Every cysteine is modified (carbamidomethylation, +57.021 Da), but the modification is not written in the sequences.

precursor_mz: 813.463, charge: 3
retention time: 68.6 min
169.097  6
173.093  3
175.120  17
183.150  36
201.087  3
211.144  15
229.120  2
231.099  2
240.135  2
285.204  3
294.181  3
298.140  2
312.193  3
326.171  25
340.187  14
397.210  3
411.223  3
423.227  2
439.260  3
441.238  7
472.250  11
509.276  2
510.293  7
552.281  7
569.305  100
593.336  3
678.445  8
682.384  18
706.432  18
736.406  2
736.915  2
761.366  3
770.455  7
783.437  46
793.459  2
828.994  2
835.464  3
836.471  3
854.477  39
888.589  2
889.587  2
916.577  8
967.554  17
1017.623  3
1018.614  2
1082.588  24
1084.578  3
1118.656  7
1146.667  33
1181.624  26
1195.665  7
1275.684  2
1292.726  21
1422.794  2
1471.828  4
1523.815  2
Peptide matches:
1. RKGPGPLPITEPIDLATLPPAER	almost certain, 99%
Elemental formula: C110H184N30O32
Observed mass: 2437.367 Da
Residues whose order the peaks leave open: R1-K2, G3-L7, P8-I9, P20-E22
Marked peaks: y1 = 175.120, y4 = 472.250, y5 = 569.305, y6 = 682.384, y7 = 783.437, y8 = 854.477, y9 = 967.554, y10 = 1082.588, y11 = 1195.665, y12 = 1292.726, b2 = 285.204, b7 = 706.432, b9 = 916.577, b10 = 1017.623, b11 = 1146.667, b14 = 1471.828, b14^2+ = 736.406, y5-NH3 = 552.281, y8-H2O = 836.471, y12-NH3 = 1275.684, a7 = 678.445, internal-PA = 169.097, internal-AT = 173.093, internal-PL-CO = 183.150, internal-AE = 201.087, internal-PL = 211.144, internal-ID = 229.120, internal-TE = 231.099, internal-PIT-H2O = 294.181, internal-PAE = 298.140, internal-PIT = 312.193, internal-PID = 326.171, internal-EPI = 340.187, internal-PITE = 441.238, internal-PIDLA = 510.293

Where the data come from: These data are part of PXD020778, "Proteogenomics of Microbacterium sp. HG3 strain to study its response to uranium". Derived from Microbacterium sp. Experimental condition: strain: HG3. Proteolytic enzyme: trypsin. The experiment used Q Exactive HF as its mass spectrometer.